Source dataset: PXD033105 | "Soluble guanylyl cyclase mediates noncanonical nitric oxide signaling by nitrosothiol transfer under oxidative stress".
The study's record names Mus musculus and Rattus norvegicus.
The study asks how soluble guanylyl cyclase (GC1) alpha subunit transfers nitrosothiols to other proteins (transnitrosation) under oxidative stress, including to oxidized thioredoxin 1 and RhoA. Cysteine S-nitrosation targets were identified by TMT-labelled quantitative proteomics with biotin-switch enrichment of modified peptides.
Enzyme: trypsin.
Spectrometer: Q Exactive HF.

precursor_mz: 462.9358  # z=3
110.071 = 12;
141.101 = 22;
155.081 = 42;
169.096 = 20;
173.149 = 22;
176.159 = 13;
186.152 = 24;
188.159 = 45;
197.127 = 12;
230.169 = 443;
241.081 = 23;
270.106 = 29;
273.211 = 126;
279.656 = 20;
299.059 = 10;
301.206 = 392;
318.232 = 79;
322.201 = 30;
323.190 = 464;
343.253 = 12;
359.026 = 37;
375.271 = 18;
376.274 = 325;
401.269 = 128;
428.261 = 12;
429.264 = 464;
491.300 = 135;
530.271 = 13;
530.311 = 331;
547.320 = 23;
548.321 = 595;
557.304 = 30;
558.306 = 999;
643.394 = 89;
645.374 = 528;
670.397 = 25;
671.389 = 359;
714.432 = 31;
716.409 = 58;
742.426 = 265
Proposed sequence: [+229.1629]-AQEIAPGDK[+229.1629]
Posterior probability: 0.99
Molecular formula: C55[13C]8H105N13[15N]2O19 | Error: -4.6 ppm | Backbone bonds with an ion: 8 of 8 | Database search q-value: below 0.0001 | Residues whose order the peaks leave open: none
Peak labels:
m/z 141.10: internal-AP-CO
m/z 155.08: internal-PG
m/z 169.10: internal-AP
m/z 230.17: intact tag
m/z 270.11: internal-PGD
m/z 273.21: a1
m/z 301.21: b1
m/z 323.19: y4 2+
m/z 376.27: y1
m/z 401.27: a2
m/z 429.26: b2
m/z 491.30: y2
m/z 530.31: a3
m/z 548.32: y3
m/z 558.31: b3
m/z 643.39: a4
m/z 645.37: y4
m/z 671.39: b4
m/z 714.43: a5
m/z 716.41: y5
m/z 742.43: b5